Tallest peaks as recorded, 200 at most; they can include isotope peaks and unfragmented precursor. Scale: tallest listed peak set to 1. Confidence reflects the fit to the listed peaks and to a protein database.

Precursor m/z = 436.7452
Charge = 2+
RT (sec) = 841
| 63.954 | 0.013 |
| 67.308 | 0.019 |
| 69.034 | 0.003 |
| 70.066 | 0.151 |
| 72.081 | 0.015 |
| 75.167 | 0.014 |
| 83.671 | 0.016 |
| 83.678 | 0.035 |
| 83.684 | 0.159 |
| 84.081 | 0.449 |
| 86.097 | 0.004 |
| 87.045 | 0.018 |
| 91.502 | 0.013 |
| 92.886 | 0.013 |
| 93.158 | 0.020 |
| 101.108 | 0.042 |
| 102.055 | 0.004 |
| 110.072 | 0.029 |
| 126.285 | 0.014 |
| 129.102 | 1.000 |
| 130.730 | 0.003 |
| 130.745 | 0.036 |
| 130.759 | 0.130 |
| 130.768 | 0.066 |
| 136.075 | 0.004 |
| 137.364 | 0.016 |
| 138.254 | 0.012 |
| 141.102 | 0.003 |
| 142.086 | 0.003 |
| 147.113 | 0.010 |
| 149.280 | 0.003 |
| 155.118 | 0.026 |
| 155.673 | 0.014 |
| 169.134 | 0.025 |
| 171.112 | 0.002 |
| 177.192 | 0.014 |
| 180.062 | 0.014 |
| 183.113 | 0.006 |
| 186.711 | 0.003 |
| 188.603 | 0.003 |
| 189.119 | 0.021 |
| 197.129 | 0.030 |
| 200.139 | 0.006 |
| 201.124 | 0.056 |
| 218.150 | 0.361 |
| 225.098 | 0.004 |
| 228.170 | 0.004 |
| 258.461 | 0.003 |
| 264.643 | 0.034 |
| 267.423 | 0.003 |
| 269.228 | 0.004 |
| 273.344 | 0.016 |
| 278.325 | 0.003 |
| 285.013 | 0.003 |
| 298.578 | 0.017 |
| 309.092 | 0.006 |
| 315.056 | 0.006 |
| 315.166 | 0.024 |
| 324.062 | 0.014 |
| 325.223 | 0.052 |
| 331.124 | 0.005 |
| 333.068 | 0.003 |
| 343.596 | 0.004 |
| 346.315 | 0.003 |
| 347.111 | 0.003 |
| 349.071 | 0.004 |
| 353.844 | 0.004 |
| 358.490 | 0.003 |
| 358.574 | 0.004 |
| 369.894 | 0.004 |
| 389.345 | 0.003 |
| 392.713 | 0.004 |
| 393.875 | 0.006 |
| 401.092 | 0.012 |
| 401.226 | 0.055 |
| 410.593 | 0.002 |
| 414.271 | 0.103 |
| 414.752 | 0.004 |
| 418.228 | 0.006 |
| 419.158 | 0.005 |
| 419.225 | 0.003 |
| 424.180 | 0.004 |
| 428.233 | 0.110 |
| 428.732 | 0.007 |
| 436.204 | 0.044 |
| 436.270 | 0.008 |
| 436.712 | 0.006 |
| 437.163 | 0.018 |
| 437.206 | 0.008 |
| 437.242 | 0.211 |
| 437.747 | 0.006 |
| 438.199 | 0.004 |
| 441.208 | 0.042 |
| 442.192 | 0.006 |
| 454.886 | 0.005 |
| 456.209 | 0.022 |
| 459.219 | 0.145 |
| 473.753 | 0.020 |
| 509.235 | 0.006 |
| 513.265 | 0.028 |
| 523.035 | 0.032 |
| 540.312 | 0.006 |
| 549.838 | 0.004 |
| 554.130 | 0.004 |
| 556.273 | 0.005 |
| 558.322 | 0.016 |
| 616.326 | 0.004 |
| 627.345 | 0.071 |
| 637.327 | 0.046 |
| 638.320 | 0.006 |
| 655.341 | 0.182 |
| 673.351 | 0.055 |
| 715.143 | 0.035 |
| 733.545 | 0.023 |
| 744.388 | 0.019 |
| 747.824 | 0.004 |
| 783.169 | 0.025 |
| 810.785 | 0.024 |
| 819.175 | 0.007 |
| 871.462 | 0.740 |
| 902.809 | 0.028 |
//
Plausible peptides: {"KADGSPVKA": "99%"}
Modifications: none
Elemental formula: C37H65N11O13
Precursor error: -0.6 ppm
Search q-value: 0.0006
Peak assignments: 70.066 imm P, 72.081 imm V, 84.081 imm K-NH3, 101.108 a1, 183.113 b2-NH3, 200.139 b2, 201.124 y2-NH3, 218.150 y2, 315.166 b3, 325.223 int(PVK), 331.124 int(ADGS), 414.271 y4, 428.233 p-NH3^2, 428.732 p-NH3^2+i, 441.208 b5-H2O, 442.192 b5-NH3, 459.219 b5, 540.312 y6-H2O, 556.273 b6, 558.322 y6, 627.345 a7, 637.327 b7-H2O, 638.320 b7-NH3, 655.341 b7, 673.351 y7, 744.388 y8

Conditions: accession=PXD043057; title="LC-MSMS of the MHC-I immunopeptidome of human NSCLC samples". Sample source (organism): Homo sapiens. Sample conditions: material: lung tumor tissue; clinical group: non-small cell lung carcinoma; extract: MHC class I immunoprecipitation (W6/32), eluted peptides. Keep in mind that nobody digested this sample with a protease before measuring it. Instrument: orbitrap.